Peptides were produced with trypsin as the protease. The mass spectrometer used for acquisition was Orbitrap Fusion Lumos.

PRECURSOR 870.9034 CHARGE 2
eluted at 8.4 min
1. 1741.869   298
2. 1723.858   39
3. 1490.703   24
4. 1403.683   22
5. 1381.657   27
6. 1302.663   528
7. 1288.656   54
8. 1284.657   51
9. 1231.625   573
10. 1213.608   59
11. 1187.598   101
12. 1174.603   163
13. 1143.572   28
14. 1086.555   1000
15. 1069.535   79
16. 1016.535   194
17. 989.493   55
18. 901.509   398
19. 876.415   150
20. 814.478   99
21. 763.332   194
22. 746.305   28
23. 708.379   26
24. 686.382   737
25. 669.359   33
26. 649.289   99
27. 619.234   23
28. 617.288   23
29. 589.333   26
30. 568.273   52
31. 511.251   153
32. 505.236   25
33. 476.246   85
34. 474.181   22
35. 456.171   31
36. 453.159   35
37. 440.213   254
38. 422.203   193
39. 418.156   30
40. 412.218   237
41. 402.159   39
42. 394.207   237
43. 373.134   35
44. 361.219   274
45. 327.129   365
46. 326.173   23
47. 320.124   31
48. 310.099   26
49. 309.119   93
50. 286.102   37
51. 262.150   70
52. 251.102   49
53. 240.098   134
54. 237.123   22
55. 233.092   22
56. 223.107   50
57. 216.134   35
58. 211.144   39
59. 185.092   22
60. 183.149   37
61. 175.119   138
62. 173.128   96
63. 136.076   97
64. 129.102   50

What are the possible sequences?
{"YSSDTTPLLNGSSQDR": "99%"}

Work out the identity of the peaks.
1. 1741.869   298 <?>
2. 1723.858   39 <?>
3. 1490.703   24 <y14>
4. 1403.683   22 <y13>
5. 1381.657   27 <?>
6. 1302.663   528 <?>
7. 1288.656   54 <y12>
8. 1284.657   51 <?>
9. 1231.625   573 <?>
10. 1213.608   59 <?>
11. 1187.598   101 <y11>
12. 1174.603   163 <?>
13. 1143.572   28 <?>
14. 1086.555   1000 <y10>
15. 1069.535   79 <y10-NH3>
16. 1016.535   194 <?>
17. 989.493   55 <y9>
18. 901.509   398 <?>
19. 876.415   150 <y8>
20. 814.478   99 <?>
21. 763.332   194 <y7>
22. 746.305   28 <y7-NH3>
23. 708.379   26 <?>
24. 686.382   737 <?>
25. 669.359   33 <?>
26. 649.289   99 <y6>
27. 619.234   23 <?>
28. 617.288   23 <?>
29. 589.333   26 <?>
30. 568.273   52 <?>
31. 511.251   153 <?>
32. 505.236   25 <y4>
33. 476.246   85 <?>
34. 474.181   22 <?>
35. 456.171   31 <?>
36. 453.159   35 <b4>
37. 440.213   254 <?>
38. 422.203   193 <?>
39. 418.156   30 <internal SSQD>
40. 412.218   237 <?>
41. 402.159   39 <?>
42. 394.207   237 <?>
43. 373.134   35 <?>
44. 361.219   274 <?>
45. 327.129   365 <?>
46. 326.173   23 <?>
47. 320.124   31 <b3-H2O>
48. 310.099   26 <?>
49. 309.119   93 <?>
50. 286.102   37 <?>
51. 262.150   70 <?>
52. 251.102   49 <b2>
53. 240.098   134 <?>
54. 237.123   22 <?>
55. 233.092   22 <b2-H2O>
56. 223.107   50 <a2>
57. 216.134   35 <?>
58. 211.144   39 <?>
59. 185.092   22 <?>
60. 183.149   37 <?>
61. 175.119   138 <y1>
62. 173.128   96 <?>
63. 136.076   97 <immonium Y>
64. 129.102   50 <?>

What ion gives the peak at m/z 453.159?
It is b4 at m/z 453.159: the first 4 residues (YSSD), charge 1+.

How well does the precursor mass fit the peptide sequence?
The calculated m/z comes out at 870.9054, for an error of -2.3 ppm.